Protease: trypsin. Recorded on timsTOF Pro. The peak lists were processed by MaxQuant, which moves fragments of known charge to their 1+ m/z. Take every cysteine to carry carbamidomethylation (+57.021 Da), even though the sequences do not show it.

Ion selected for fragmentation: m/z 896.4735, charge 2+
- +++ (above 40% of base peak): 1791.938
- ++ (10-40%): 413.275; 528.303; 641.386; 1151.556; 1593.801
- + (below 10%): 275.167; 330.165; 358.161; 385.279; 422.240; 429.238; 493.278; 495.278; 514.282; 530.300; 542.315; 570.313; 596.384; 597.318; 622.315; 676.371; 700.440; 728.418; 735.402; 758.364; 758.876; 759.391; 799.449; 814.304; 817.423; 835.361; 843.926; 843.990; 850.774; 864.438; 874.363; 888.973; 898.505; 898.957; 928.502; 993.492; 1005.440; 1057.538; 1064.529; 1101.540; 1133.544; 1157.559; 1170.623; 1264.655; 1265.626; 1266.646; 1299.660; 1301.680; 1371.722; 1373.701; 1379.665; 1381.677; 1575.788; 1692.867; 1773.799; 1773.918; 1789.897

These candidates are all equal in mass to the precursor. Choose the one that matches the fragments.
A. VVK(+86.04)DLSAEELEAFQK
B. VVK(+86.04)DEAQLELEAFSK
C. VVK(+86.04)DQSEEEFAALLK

A

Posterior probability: 90%
Assignments:
ion	m/z
y2+	275.167
internal K(+86.04)D	330.165
a3+	385.279
b3+	413.275
y3+	422.240
y4+	493.278
b4+	528.303
internal VK(+86.04)DL	542.315
y5+	622.315
b5+	641.386
b6+	728.418
y6+	735.402
b13++	759.391
b7+	799.449
y7+	864.438
b8+	928.502
y8+	993.492
b9+	1057.538
y9+	1064.529
y10-H2O+	1133.544
y10+	1151.556
b10+	1170.623
y11+	1264.655
b11+	1299.660
y12+	1379.665
y13-H2O+	1575.788
y13+	1593.801
y14+	1692.867
parent+	1791.938